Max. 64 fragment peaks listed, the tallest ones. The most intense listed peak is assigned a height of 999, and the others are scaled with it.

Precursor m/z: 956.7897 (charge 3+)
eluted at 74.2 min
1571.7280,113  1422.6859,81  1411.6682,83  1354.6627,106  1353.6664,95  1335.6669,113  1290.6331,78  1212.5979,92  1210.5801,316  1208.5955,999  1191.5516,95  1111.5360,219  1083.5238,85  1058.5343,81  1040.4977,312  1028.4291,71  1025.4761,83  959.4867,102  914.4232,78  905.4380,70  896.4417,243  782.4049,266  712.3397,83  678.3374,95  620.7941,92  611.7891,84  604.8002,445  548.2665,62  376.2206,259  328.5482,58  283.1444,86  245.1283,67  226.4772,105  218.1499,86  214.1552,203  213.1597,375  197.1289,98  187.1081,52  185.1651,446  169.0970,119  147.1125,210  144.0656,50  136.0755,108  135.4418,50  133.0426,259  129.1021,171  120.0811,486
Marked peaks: 147.1125 y(1), 218.1499 y(2), 376.2206 y(4), 782.4049 y(8), 1040.4977 y(11), 1111.5360 y(12), 1208.5955 y(13), 604.8002 y(13)^2, 678.3374 y(14)^2, 213.1597 b(2), 896.4417 b(7), 1025.4761 b(8), 620.7941 b(11)^2, 1353.6664 b(12), 129.1021 y(1)-H2O, 1191.5516 y(13)-NH3, 611.7891 b(11)-H2O^2, 1335.6669 b(12)-H2O, 185.1651 a(2), 169.0970 PA internal, 187.1081 VS internal, 245.1283 FP internal, 120.0811 F immonium, 133.0426 C(cam) immonium, 136.0755 Y immonium, 1354.6627 b(12) isotope
Likeliest peptide: LVLC[Carbamidomethyl]C[Carbamidomethyl]IHEGGTLC[Carbamidomethyl]FPAGSNGSYVSAAK
Confidence in the match: secure
Mods: carbamidomethylation on C4, carbamidomethylation on C5 and carbamidomethylation on C13; Chemical formula: C123H194N34O39S3; Mass error: +2.4 ppm; Share of listed intensity explained: 74%; Bond coverage: 13 of 26; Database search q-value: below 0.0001; Protein: methionine S-methyltransferase (LOC101254039, A0A3Q7EPT7); Residues: 771-797; Organism: Solanum lycopersicum; Measured neutral mass: 2867.347 Da; Order not fixed by the main ion series: L1-V2, L3-H7, G9-T11, G17-N19, G20-V23, S24-A25

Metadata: Organism(s): Solanum lycopersicum. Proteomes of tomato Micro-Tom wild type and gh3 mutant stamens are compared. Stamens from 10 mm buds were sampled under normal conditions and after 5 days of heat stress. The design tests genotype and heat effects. Stamens ground, lysed in SDT buffer, FASP tryptic digestion, nano-UPLC coupled to Q Exactive Plus orbitrap mass spectrometer. Recorded for this sample: strain: Micro-Tom; material: stamens from 10 mm floral buds. Proteolysis: trypsin.